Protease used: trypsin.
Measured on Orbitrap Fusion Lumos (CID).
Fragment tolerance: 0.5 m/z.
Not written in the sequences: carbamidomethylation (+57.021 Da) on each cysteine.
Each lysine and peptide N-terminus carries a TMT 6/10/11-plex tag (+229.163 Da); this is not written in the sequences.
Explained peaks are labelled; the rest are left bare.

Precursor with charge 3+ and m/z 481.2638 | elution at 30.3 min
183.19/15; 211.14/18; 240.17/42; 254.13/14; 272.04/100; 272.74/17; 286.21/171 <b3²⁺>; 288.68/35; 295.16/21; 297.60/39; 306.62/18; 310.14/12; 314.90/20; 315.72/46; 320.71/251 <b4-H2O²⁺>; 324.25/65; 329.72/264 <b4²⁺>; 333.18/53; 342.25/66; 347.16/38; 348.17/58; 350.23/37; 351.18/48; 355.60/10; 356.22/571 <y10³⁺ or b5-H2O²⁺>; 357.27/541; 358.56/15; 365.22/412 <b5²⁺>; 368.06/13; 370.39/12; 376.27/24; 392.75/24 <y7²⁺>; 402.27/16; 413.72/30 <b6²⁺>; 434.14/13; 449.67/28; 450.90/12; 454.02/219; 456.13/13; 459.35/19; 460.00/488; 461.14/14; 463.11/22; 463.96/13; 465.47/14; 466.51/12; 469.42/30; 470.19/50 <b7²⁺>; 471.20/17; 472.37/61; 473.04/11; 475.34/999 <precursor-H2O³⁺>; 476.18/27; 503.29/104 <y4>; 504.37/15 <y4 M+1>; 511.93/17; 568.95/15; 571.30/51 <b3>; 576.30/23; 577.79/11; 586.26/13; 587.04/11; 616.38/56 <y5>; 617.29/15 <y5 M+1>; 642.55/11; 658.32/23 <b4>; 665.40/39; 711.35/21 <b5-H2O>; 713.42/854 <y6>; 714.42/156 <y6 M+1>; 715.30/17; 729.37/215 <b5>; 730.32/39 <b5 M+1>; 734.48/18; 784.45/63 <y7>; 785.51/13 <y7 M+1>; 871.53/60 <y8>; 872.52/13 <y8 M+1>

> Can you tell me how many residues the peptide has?
Number of residues: 11.

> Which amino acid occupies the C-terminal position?
Arginine [R].

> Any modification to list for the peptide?
Yes, the peptide is modified: oxidation on M1.

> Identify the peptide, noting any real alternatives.
M[Oxidation]GHSAPLTNIR (99%)

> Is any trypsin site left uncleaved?
There are none.

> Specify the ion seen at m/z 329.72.
The signal at m/z 329.72 corresponds to b4²⁺, namely the first 4 residues (MGHS), charge 2+.

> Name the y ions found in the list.
y4, y5, y6, y7 and y8.